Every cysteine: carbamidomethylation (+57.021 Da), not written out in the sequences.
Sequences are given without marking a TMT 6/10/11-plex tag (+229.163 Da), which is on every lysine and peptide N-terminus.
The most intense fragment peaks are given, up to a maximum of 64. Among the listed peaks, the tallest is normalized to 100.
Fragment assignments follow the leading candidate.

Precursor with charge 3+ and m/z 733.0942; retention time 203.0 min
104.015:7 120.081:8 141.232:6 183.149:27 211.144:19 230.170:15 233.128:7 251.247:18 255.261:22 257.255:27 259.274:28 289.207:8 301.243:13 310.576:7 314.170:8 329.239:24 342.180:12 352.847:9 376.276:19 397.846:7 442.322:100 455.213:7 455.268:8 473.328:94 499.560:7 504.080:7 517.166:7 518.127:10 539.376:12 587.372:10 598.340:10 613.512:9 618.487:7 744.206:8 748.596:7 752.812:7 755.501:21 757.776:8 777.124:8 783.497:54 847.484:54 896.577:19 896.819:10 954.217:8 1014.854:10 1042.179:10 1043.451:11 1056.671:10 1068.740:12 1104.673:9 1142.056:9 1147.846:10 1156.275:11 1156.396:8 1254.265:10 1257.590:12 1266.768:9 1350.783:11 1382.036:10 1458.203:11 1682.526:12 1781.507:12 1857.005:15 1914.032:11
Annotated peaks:
- y1, 376.276
- y2, 473.328
- y3, 587.372
- y5, 847.484
- b1, 329.239
- b2, 442.322
- b3, 539.376
- b5, 783.497
- b6, 896.577
- b10, 1350.783
- a1, 301.243
- a5, 755.501
- int(LP-CO), 183.149
- int(LP), 211.144
- int(PPF), 342.180
- int(PIED), 455.213
- int(LPPF), 455.268
- immonium F, 120.081
- intact tag, 230.170
First choice: VLPPFIPIEDPYNPK 99%
Chemical formula: C101[13C]8H167N19[15N]2O26; Calculated mass: 2196.2600 Da; Mass error: +0.3 ppm; Bond coverage: 9 of 14; Measured neutral mass: 2196.261 Da; Order not shown by the fragments: P4-F5, P7-D10, P11-Y12

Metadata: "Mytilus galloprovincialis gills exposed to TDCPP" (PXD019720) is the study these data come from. Material from Mytilus galloprovincialis was analysed. Sample details: run type: fraction series; material: gills; mixed conditions: control, solvent control (acetone) and TDCPP 10 µg/L at 7 and 28 days; extract: high pH reversed-phase peptide fraction; fraction: fraction 6. The peptides come from proteins digested with trypsin. The experiment used LTQ Orbitrap Elite as its mass spectrometer.